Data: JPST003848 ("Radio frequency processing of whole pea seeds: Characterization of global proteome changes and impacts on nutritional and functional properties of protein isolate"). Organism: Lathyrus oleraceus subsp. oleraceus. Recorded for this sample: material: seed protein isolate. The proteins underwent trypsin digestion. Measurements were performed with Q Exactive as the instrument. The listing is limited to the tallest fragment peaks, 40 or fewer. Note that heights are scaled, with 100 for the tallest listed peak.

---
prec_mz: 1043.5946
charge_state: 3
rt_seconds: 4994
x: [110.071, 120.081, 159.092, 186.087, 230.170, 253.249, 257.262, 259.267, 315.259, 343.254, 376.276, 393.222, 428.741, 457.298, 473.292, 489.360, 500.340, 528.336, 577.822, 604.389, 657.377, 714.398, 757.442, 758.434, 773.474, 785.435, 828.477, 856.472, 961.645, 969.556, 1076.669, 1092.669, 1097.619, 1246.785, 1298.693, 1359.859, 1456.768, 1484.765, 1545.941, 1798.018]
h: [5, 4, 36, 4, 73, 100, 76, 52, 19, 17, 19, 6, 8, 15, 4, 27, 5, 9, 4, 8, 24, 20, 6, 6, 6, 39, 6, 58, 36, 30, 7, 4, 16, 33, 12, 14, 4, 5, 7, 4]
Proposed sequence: (+229.16)-INAEGAALQGSGWVWLGLDK(+229.16)DLK(+229.16) - 0.99
PTMs: a TMT 6/10/11-plex tag on the N-terminus, a TMT 6/10/11-plex tag on K20 and a TMT 6/10/11-plex tag on K23
Error: -0.6 ppm
Intensity explained: 68%
Bond coverage: 19 of 22
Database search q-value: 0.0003
Species: Pisum sativum
Stretches of unproven order: G10-G12, G17-L18
Peak assignments:
  376.276 y1
  489.360 y2
  604.389 y3
  961.645 y4
  1076.669 y5
  1246.785 y7
  1359.859 y8
  1545.941 y9
  773.474 y9^2
  343.254 b1
  457.298 b2
  528.336 b3
  657.377 b4
  714.398 b5
  785.435 b6
  856.472 b7
  969.556 b8
  1097.619 b9
  1298.693 b12
  1484.765 b13
  315.259 a1
  500.340 a3
  757.442 a6
  828.477 a7
  1456.768 a13
  186.087 int NA
  473.292 int DK(+229.16)
  159.092 Imm-W
  230.170 cleaved tag